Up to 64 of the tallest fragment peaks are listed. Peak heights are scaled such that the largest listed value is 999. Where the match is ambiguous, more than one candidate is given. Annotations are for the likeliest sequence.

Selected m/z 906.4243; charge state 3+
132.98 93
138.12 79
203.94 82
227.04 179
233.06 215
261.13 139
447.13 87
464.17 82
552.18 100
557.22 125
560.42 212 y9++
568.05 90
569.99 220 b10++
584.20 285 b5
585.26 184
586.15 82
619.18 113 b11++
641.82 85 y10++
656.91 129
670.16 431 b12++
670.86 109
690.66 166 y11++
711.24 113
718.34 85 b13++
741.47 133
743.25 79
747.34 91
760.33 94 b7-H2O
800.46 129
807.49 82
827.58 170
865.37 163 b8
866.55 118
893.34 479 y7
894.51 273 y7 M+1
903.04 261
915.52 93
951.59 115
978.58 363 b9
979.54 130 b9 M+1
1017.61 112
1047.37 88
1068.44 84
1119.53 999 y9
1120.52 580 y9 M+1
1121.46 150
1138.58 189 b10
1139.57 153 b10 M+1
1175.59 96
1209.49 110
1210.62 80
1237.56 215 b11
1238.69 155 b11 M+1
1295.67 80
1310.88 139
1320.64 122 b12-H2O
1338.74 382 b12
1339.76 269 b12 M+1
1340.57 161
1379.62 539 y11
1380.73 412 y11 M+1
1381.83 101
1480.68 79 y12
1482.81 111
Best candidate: RMPQAPPSLC[Carbamidomethyl]VTPYPEPSEC[Carbamidomethyl]SWK 0.90
Molecular formula: C119H181N31O36S3 | Cleavages seen: 9 of 22 | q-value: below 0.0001 | Source protein: Valine--tRNA ligase (VARS1, P26640) | Residues: 1078-1100 | Species: Homo sapiens | Precursor neutral mass: 2716.251 Da | Residues the ladder does not order: R1-A5, P6-S8, P15-E16, P17-K23

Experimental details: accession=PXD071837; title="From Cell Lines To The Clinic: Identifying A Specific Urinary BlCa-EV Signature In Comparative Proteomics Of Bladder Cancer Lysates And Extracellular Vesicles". Source species: Homo sapiens. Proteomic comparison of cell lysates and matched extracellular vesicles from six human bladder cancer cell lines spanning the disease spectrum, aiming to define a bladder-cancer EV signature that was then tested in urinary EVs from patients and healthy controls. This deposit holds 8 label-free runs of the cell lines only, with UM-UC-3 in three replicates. The enzyme used for digestion was trypsin. The instrument in this experiment was Orbitrap Eclipse; ions were fragmented by HCD. MS2 resolution: low (0.5 m/z tolerance).